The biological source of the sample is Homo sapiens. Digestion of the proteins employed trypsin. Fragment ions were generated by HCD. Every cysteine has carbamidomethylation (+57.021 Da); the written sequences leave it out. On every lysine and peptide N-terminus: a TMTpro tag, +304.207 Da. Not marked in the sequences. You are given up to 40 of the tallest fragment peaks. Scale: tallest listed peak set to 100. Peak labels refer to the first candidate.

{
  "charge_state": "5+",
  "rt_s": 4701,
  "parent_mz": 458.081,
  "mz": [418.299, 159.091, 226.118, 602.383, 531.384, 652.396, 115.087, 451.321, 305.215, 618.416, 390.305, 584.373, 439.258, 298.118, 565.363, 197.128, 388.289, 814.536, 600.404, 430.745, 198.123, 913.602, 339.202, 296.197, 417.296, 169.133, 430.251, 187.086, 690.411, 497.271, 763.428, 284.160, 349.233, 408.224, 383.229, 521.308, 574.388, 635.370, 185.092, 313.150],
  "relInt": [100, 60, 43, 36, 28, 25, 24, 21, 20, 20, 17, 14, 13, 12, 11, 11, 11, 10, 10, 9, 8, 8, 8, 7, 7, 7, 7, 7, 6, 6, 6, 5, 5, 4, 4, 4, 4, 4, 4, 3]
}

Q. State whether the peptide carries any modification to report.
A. No modification to report.

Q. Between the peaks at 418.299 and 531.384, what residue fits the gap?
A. The gap is 113.085, which matches leucine or isoleucine (L/I), residue mass 113.084.

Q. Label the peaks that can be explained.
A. 169.13 internal-PV-CO | 185.09 internal-SP | 197.13 internal-PV | 198.12 internal-PQ-CO | 226.12 internal-PQ | 284.16 internal-SPV | 296.20 internal-PVV | 305.22 cleaved tag | 313.15 internal-PQS | 339.20 internal-PQI | 383.23 internal-SPVV | 390.31 a1 | 418.30 b1 | 430.25 y5-H2O 2+ | 430.75 y5-NH3 2+ | 439.26 y5 2+ | 451.32 y1 | 497.27 internal-PQISA | 521.31 internal-PVVPQ | 531.38 b2 | 565.36 y2 | 600.40 b3-H2O | 618.42 b3 | 635.37 y3-NH3 | 652.40 y3 | 763.43 y4-NH3 | 814.54 b5 | 913.60 b6

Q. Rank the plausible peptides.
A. LLSPVVPQISAPQSNK
Probability: 0.99
Alternatives: none in contention

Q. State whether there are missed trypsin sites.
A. None were missed.

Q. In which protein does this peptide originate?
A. Nuclear pore complex protein Nup93 (NUP93, Q8N1F7), residues 645 to 660.